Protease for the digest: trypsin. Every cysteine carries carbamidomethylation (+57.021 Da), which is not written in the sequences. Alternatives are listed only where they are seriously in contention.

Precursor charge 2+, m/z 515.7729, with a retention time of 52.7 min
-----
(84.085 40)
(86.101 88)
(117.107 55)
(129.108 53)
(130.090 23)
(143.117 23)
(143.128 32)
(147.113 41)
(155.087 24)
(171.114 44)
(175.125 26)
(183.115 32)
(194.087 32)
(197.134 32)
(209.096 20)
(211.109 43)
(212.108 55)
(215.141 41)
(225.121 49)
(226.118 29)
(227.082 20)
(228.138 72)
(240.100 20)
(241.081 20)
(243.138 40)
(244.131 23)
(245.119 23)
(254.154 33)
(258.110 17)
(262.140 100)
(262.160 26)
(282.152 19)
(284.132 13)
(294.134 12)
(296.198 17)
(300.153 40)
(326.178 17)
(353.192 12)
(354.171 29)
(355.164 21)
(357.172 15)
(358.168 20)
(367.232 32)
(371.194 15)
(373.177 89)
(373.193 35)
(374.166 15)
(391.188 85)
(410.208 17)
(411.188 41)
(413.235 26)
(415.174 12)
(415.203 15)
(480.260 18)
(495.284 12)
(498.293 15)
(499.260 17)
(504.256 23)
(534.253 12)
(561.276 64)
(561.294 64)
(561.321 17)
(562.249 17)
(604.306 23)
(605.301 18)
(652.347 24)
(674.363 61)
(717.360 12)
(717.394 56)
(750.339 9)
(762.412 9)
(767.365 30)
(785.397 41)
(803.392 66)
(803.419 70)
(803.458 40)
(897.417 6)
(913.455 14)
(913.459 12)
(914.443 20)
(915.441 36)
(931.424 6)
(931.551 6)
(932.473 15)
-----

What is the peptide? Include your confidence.
VQELGLEDK, 98%

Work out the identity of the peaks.
m/z 147.113: y(1)
m/z 262.140: y(2)
m/z 391.188: y(3)
m/z 561.294: y(5)
m/z 674.363: y(6)
m/z 803.419: y(7)
m/z 228.138: b(2)
m/z 357.172: b(3)
m/z 244.131: y(2)-H2O
m/z 373.177: y(3)-H2O
m/z 785.397: y(7)-H2O
m/z 913.459: y(8)-H2O
m/z 914.443: y(8)-NH3
m/z 211.109: b(2)-NH3
m/z 371.194: internal QEL

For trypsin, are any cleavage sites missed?
The peptide contains none.